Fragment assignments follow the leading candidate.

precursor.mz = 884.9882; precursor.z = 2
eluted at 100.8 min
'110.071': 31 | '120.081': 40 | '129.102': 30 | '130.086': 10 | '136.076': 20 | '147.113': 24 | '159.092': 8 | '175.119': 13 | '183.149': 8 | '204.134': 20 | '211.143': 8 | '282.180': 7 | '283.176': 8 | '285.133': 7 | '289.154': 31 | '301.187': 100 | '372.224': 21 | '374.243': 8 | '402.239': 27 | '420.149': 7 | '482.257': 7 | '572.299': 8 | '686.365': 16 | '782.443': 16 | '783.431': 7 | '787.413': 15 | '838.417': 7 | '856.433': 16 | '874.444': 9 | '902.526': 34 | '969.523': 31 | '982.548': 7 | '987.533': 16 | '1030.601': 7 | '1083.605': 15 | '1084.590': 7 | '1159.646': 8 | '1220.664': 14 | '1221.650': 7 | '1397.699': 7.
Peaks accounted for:
mz,ion
110.071,immonium H
120.081,immonium F
129.102,y1-H2O
130.086,y1-NH3
147.113,y1
183.149,internal LP-CO
204.134,y2
211.143,internal LP
282.180,internal PIA
283.176,y3-H2O
285.133,internal FH
289.154,b2
301.187,y3
372.224,y4
374.243,a3
402.239,b3
482.257,internal PIAEA
572.299,y6
686.365,b5
782.443,y8
787.413,b6
856.433,b7-H2O
874.444,b7
969.523,b8-H2O
982.548,y10
987.533,b8
1083.605,y11
1084.590,b9
1220.664,y12
Possible peptides: {"[+27.9949]-LFLFHTSLPIAEAPGK": 0.90}
Modified residues: formylation on the N-terminus
Elemental formula: C85H129N19O22
Calculated mass: 1767.9560 Da
Share of listed intensity explained: 82%
Cleavages seen: 13 of 15
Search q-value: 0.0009
Protein match: Protein transport protein Sec24C (SEC24C, P53992)
Neutral mass: 1767.962 Da
Residues the ladder does not order: L1-F2, A11-E12

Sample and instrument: Sample source (organism): Homo sapiens. Protein digestion was performed with trypsin. Mass spectrometer Q Exactive Plus, fragmentation HCD.